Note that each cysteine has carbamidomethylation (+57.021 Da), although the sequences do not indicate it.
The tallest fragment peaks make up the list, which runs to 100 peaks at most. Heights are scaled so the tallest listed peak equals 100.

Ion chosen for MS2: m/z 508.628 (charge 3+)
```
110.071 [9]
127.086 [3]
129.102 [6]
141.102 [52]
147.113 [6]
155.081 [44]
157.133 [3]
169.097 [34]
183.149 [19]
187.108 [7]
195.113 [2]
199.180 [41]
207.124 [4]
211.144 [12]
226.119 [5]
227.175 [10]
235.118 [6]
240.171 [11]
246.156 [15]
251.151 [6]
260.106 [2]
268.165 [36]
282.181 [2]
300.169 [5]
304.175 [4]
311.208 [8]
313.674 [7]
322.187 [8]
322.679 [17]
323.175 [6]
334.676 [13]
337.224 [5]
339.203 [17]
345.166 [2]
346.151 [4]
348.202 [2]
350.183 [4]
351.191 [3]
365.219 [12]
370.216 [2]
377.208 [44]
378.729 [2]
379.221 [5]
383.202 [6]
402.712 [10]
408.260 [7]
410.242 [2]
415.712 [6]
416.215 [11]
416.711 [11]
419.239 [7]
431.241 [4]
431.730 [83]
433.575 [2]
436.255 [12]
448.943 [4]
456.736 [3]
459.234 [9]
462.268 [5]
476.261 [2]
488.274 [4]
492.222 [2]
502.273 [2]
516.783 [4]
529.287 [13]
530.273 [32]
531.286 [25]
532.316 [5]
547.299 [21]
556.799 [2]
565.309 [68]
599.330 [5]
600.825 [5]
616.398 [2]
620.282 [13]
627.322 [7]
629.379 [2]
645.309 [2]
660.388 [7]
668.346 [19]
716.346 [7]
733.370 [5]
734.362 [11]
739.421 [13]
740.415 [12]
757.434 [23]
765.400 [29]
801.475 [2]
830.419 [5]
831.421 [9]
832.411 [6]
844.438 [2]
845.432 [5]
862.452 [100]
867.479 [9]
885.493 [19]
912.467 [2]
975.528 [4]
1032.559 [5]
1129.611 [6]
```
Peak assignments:
y1 +K	147.11
y5	531.29
y6 +H	668.35
y6(2+)	334.68
y7 +P	765.40
y7(2+)	383.20
y8 +P	862.45
y8(2+)	431.73
y9 +L	975.53
y9(2+)	488.27
y10 +G	1032.56
y10(2+)	516.78
y11 +P	1129.61
y11(2+)	565.31
y12(2+) +A	600.83
b2 +LL	227.18
y1-18	129.10
y8-17	845.43
y11-17(2+)	556.80
a2	199.18
int. APG	226.12
int. PGL	268.17
int. APGL	339.20
int. PGLP	365.22
int. PAPGL	436.26
int. PGLPP	462.27
int. PGLPPH	599.33
int. PPHGQQ	645.31
imm(H)	110.07
Candidate: LLPAPGLPPHGQQAK [99%]
Mods: none
Elemental formula: C70H114N20O18
Theoretical neutral mass: 1522.8620 Da
Share of listed intensity explained: 45%
Bonds covered: 10 of 14
Observed mass: 1522.862 Da
Residues whose order the peaks leave open: G11-A14
Probable co-eluting peptide: LAPLQMDAR, charge 2, m/z 507.77; its peaks: y2 246.16, b3 282.18, y4 492.22, y5 620.28, y6 733.37, y7 830.42

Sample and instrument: Material from Homo sapiens was analysed. Fragmentation | HCD.